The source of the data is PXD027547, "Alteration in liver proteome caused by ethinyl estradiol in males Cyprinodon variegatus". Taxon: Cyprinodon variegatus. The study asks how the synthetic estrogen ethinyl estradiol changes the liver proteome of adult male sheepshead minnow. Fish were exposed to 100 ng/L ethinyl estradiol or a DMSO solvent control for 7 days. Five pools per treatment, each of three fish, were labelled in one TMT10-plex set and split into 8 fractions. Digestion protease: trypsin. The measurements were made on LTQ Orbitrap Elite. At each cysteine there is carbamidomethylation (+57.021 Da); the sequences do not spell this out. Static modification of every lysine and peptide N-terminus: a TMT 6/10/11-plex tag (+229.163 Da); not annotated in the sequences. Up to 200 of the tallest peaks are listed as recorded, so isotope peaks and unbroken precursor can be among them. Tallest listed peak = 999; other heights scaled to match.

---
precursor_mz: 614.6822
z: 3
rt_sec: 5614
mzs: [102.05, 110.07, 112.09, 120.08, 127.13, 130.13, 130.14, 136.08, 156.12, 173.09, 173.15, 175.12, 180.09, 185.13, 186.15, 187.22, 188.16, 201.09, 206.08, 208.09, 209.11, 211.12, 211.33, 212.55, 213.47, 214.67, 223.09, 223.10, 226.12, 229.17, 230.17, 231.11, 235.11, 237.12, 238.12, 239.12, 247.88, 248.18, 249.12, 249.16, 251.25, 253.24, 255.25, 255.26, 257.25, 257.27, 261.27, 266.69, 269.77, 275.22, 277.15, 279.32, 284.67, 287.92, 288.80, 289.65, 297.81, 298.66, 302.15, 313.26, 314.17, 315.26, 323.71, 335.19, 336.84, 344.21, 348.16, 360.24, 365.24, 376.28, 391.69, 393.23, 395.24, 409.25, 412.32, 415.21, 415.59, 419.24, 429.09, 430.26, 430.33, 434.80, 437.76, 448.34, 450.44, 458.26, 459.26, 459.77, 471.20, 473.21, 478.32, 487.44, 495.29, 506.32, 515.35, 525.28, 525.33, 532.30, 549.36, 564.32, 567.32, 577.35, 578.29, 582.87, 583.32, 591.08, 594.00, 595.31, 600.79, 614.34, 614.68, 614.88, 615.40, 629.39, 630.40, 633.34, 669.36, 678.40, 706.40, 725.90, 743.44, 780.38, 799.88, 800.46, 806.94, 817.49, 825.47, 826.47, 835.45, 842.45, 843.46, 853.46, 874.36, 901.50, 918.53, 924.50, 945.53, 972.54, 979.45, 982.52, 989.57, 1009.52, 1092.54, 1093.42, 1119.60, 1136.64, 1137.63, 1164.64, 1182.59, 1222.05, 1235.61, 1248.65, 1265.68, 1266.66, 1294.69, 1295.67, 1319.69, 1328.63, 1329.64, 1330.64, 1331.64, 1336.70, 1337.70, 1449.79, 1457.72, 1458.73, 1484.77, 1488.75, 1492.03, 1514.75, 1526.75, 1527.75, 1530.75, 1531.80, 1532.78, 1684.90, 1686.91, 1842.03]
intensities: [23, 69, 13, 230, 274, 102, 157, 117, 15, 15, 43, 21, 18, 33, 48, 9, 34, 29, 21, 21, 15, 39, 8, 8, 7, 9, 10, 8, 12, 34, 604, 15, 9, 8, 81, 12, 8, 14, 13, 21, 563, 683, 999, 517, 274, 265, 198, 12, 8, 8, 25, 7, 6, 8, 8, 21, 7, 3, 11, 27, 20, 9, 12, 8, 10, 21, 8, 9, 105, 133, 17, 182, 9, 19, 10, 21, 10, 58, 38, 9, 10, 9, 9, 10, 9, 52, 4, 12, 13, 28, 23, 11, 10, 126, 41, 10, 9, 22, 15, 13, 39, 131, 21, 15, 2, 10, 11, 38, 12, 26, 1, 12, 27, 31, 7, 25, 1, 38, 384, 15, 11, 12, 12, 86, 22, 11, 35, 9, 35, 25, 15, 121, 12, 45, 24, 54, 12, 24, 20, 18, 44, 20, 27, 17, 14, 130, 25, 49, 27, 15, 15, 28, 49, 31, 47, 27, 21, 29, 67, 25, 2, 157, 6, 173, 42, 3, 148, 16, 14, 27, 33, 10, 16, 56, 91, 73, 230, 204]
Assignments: 230.17 = tag ion, 706.40 = b4, 127.13 = tag reporter, 120.08 = imm F, 1842.03 = precursor, 393.23 = b1, 1449.79 = y11, 130.14 = tag reporter, 376.28 = y1, 577.35 = b3, 1136.64 = y8, 506.32 = b2, 853.46 = b5, 136.08 = imm Y, 365.24 = a1, 130.13 = tag reporter, 800.46 = y5-NH3, 924.50 = b6, 1265.68 = y9, 901.50 = y6-NH3, 989.57 = y7, 515.35 = y2-NH3, 678.40 = a4, 835.45 = b5-H2O, 825.47 = a5, 629.39 = y3-NH3, 1248.65 = y9-NH3, 633.34 = y9 2+, 1137.63 = y8 isotope, 972.54 = y7-NH3, 918.53 = y6, 478.32 = a2, 102.05 = imm E, 1319.69 = y10-NH3, 314.17 = int. LAE, 409.25 = y5 2+, 549.36 = a3, 1119.60 = y8-NH3, 112.09 = imm R-NH3, 459.77 = y6 2+, 266.69 = y2 2+, 323.71 = y3 2+, 743.44 = y4-NH3, 817.49 = y5, 495.29 = y7 2+, 826.47 = a5 isotope, 348.16 = int. AEF, 630.40 = y3-NH3 isotope, 614.68 = precursor 3+
Putative IDs: {"YLAEFATGNNRK": "almost certain, 99%"}
Modifications: only the fixed ones; Elemental formula: C77[13C]8H134N20[15N]2O23; Error: +2.5 ppm; Share of listed intensity explained: 38%; Backbone bonds with an ion: 10 of 11; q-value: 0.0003